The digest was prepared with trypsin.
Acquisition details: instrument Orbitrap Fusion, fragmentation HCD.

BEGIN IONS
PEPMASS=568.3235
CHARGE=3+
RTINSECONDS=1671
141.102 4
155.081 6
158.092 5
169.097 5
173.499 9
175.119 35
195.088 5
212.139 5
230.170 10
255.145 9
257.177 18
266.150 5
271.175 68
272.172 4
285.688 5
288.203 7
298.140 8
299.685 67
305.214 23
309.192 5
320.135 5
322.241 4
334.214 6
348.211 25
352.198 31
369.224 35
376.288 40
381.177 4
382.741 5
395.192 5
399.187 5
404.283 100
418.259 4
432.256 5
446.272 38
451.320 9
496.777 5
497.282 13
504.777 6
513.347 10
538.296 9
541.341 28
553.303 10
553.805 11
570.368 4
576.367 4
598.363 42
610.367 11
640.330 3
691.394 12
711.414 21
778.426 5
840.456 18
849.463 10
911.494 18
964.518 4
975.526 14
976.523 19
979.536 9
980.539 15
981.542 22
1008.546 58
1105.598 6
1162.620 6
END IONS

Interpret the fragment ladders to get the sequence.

The neutral mass is 1701.949 Da for the 3+ precursor at m/z 568.3235.

We read the y series from the C-terminus, starting from water plus a proton (19.018):
y1 175.119: +156.101 = R
y2 272.172: +97.053 = P
y3 369.224: +97.052 = P
y4 497.282: +128.058 = Q
y5 610.367: +113.085 = L/I
y6 711.414: +101.047 = T
y7 840.456: +129.042 = E
y8 911.494: +71.038 = A
y9 1008.546: +97.052 = P
y10 1105.598: +97.052 = P
y11 1162.620: +57.022 = G
Last y ion to MH+: 540.34 = possibly H + V, after taking off the terminal +304.21

Starting from a proton (1.007), the b series reads from the N-terminus:
b1 404.283: +403.276 = V with the terminal +304.21
b2 541.341: +137.058 = H
b3 598.363: +57.022 = G

[+304.2071]-VHGPPAETLQPPR, calculated mass 1701.949 Da, is the peptide that was matched. The steps do not tell L from I, so the letters chosen there are not shown by the ladders.

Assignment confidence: 99%
Fragment annotation: 141.102 = int PA-28, 155.081 = int GP, 158.092 = y1-17, 169.097 = int PA, 175.119 = y1, 195.088 = int HG, 255.145 = y2-17, 266.150 = int PPA, 271.175 = b2^2+, 272.172 = y2, 298.140 = int PAE, 299.685 = b3^2+, 305.214 = tag ion, 348.211 = b4^2+, 352.198 = y3-17, 369.224 = y3, 376.288 = a1, 395.192 = int PPAE, 399.187 = int PAET, 404.283 = b1, 432.256 = b6^2+, 496.777 = b7^2+, 497.282 = y4, 504.777 = y9^2+, 513.347 = a2, 538.296 = b8-18^2+, 541.341 = b2, 553.303 = y10^2+, 553.805 = y10^2+ isotope, 570.368 = a3, 598.363 = b3, 610.367 = y5, 640.330 = int PAETLQ, 711.414 = y6, 840.456 = y7, 911.494 = y8, 1008.546 = y9, 1105.598 = y10, 1162.620 = y11